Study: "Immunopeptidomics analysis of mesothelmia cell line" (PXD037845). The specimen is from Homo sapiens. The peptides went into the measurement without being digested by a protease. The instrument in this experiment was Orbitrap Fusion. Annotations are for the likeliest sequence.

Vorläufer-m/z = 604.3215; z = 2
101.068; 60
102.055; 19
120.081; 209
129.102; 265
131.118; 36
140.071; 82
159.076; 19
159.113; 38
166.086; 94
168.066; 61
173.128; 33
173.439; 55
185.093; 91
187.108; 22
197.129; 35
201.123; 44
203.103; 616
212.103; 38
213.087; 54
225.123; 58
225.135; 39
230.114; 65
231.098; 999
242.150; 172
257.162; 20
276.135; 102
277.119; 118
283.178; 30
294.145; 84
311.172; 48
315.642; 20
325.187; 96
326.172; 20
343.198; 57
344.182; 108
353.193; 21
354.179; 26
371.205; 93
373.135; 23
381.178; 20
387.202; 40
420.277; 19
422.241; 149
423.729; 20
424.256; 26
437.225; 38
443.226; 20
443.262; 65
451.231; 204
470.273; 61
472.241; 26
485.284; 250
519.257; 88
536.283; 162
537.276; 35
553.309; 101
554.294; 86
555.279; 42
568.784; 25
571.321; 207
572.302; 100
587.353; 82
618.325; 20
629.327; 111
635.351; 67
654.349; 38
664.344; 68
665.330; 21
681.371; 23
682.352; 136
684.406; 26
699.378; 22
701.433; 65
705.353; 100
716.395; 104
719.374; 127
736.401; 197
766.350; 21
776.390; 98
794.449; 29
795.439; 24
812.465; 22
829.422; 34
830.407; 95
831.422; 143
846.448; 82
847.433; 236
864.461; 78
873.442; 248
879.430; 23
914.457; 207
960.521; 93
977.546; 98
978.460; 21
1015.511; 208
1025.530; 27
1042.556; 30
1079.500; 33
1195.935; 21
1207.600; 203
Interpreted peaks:
  166.086 y1
  294.145 y2
  422.241 y3
  536.283 y4
  635.351 y5
  736.401 y6
  864.461 y7
  977.546 y8
  231.098 b2
  344.182 b3
  472.241 b4
  1042.556 b9
  276.135 y2-H2O
  277.119 y2-NH3
  519.257 y4-NH3
  618.325 y5-NH3
  719.374 y6-NH3
  846.448 y7-H2O
  847.433 y7-NH3
  423.729 y7-H2O^2
  960.521 y8-NH3
  213.087 b2-H2O
  326.172 b3-H2O
  555.279 b5-H2O
  654.349 b6-H2O
  1025.530 b9-NH3
  203.103 a2
  173.128 int. TV-CO
  201.123 int. TV
  212.103 int. QT-H2O
  230.114 int. QT
  242.150 int. IQ
  257.162 int. KQ
  325.187 int. IQT-H2O
  343.198 int. IQT
  371.205 int. NKQ
  443.226 int. QTVN
  443.262 int. TVNK
  470.273 int. VNKQ
  102.055 Imm-E
  120.081 Imm-F
Top candidate: TEIQTVNKQF
P(correct): 99%
Could also be: nothing close
Modifications: none; Chemical formula: C53H86N14O18; Mass error: +3.3 ppm; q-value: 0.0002; Protein match: Aspartate--tRNA ligase, cytoplasmic (DARS1, P14868); Location: 323-332; Species: Homo sapiens; Observed mass: 1206.628 Da; Stretches of unproven order: T1-E2